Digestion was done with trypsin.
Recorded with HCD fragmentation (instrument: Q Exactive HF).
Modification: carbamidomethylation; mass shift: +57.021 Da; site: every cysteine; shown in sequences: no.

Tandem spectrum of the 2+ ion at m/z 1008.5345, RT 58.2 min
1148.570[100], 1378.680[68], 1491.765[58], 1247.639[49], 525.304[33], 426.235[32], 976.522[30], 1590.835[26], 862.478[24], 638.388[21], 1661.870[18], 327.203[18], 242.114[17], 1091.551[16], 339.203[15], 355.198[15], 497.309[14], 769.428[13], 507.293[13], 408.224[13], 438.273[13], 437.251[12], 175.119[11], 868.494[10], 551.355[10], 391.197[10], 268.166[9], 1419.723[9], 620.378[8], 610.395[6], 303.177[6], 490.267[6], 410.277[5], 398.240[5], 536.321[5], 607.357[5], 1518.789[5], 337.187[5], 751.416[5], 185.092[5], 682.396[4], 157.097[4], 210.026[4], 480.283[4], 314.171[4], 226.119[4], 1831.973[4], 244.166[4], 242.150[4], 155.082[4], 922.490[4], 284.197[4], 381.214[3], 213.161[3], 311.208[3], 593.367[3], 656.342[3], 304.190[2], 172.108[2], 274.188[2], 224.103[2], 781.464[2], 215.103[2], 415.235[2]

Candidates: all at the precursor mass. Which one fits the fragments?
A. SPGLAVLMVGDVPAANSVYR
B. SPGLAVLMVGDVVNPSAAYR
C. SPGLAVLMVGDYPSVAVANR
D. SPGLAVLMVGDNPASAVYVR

D

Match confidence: almost certain
Assigned peaks:
155.082 → internal-PG
157.097 → a2
175.119 → y1
185.092 → b2
213.161 → internal-VL
224.103 → b3-H2O
242.114 → b3
242.150 → internal-GLA
268.166 → internal-PGL
274.188 → y2
284.197 → internal-LAV
327.203 → a4
337.187 → b4-H2O
339.203 → internal-PGLA
355.198 → b4
398.240 → a5
408.224 → b5-H2O
415.235 → internal-AVLM
426.235 → b5
437.251 → y3
438.273 → internal-PGLAV
497.309 → a6
507.293 → b6-H2O
525.304 → b6
536.321 → y4
551.355 → internal-PGLAVL
607.357 → y5
610.395 → a7
620.378 → b7-H2O
638.388 → b7
751.416 → b8-H2O
769.428 → b8
862.478 → y8
868.494 → b9
976.522 → y9
1091.551 → y10
1148.570 → y11
1247.639 → y12
1378.680 → y13
1491.765 → y14
1590.835 → y15
1661.870 → y16
1831.973 → y18